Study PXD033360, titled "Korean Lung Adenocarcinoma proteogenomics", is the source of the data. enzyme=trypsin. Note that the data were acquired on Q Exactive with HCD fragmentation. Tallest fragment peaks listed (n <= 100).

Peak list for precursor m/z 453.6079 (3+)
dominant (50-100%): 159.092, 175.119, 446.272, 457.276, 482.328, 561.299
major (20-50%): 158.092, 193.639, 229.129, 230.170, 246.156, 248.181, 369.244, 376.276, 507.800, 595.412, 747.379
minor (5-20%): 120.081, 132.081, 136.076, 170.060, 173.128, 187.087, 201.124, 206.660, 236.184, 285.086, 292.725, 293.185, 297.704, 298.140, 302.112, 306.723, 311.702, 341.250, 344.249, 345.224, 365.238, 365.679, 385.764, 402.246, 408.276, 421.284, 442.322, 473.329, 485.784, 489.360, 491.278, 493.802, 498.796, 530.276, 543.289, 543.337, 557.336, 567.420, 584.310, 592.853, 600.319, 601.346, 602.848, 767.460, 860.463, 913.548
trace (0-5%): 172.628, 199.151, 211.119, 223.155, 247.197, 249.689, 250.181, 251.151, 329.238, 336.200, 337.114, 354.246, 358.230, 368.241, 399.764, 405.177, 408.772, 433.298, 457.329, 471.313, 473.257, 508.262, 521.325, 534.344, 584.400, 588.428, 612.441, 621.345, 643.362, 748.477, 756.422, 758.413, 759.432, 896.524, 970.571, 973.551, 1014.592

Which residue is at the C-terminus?
Residue: arginine (R).

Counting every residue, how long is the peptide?
9 residues long.

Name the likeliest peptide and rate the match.
[TMT6plex]-RLLWDTVAR
Reliability: 0.99

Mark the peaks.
{"b5^2": 457.276, "imm(W)": 159.092, "y4": 446.272, "y1": 175.119, "b2-NH3": 482.328, "y5": 561.299, "b3-NH3": 595.412, "intact tag": 230.170, "b6^2": 507.800, "y6": 747.379, "y1-NH3": 158.092, "y2-NH3": 229.129, "y2": 246.156, "b1^2": 193.639, "y3": 345.224, "b7^2": 557.336, "y5-H2O": 543.289, "int. TV-CO": 173.128, "b5": 913.548, "b6-H2O^2": 498.796, "y7": 860.463, "b3^2": 306.723, "b8^2": 592.853, "int. TV": 201.124, "y6-NH3^2": 365.679, "int. WD": 302.112, "b4^2": 399.764, "y8": 973.551, "b5-NH3": 896.524, "b2^2": 250.181, "b3": 612.441, "b6": 1014.592}

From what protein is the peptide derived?
Phospholipid-transporting ATPase ABCA3 (ABCA3, Q99758), residues 1551 to 1559.

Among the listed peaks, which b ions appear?
b1, b2, b3, b4, b5, b6, b7 and b8.